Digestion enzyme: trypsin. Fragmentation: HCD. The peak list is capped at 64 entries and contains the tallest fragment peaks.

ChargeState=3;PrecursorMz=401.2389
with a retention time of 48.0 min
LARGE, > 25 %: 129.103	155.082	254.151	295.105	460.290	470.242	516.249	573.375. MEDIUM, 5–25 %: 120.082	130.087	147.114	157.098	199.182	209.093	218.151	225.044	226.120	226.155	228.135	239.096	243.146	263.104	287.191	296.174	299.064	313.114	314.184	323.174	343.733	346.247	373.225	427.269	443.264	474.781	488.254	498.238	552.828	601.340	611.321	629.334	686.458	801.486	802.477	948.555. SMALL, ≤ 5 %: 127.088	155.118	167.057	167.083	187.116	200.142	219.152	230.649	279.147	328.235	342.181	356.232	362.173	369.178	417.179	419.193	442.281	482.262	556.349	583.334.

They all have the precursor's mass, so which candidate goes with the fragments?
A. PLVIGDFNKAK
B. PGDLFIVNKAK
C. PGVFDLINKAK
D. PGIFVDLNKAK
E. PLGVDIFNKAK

(C)
In terms of matched b and y ions, the counts are 6 for A, 7 for B, 17 for C, 10 for D and 7 for E.

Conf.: 99%
Ions assigned:
120.082,imm. F
127.088,a2
129.103,y1-H2O
130.087,y1-NH3
147.114,y1
155.082,b2
157.098,int GV
200.142,y2-H2O
218.151,y2
226.155,a3
228.135,int IN
230.649,y4^2
243.146,int NK
254.151,b3
263.104,int FD
287.191,y5^2
314.184,int NKA
328.235,y3-H2O
343.733,y6^2
346.247,y3
356.232,int INK
362.173,int VFD
419.193,int GVFD
427.269,int INKA
442.281,y4-H2O
443.264,y4-NH3
460.290,y4
474.781,y8^2
488.254,a5
498.238,b5-H2O
516.249,b5
552.828,y10^2
556.349,y5-NH3
573.375,y5
601.340,a6
611.321,b6-H2O
629.334,b6
686.458,y6
801.486,y7
948.555,y8